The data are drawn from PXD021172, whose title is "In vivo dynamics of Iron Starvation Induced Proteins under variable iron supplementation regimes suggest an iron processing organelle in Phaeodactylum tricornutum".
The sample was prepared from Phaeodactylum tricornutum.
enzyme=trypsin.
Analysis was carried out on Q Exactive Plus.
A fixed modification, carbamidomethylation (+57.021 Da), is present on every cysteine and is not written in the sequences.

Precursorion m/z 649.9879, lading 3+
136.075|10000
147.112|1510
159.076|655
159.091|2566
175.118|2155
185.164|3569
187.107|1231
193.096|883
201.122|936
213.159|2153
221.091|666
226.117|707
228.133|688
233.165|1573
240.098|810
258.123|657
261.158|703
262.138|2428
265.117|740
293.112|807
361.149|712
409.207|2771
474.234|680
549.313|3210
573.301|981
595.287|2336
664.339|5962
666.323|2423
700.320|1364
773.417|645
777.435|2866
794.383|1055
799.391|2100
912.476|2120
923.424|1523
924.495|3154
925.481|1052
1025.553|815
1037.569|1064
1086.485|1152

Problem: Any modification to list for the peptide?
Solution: No modification to report.

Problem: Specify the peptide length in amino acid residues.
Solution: 17 residues in total.

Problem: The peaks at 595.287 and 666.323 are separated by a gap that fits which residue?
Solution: For a gap of 71.036, the match is alanine (A), with residue mass 71.037.

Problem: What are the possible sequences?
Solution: {"VLGYGTLSAYEQAWFDK": 0.99}

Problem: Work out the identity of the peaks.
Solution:
147.112,y1
262.138,y2
409.207,y3
595.287,y4
666.323,y5
794.383,y6
923.424,y7
1086.485,y8
213.159,b2
573.301,b6-H2O
773.417,b8-H2O
185.164,a2
159.076,int GT
193.096,int GY-CO
201.122,int LS
221.091,int GY
258.123,int AW
265.117,int YE-CO
293.112,int YE
136.075,imm. Y
159.091,imm. W
Likely interfering peptide: DVNKQDVLLFIDNIFR (3+, m/z 650.35): y1 175.118, y4 549.313, y5 664.339, b6 700.320, b7 799.391, b8 912.476, y7 924.495, b9 1025.553, y8 1037.569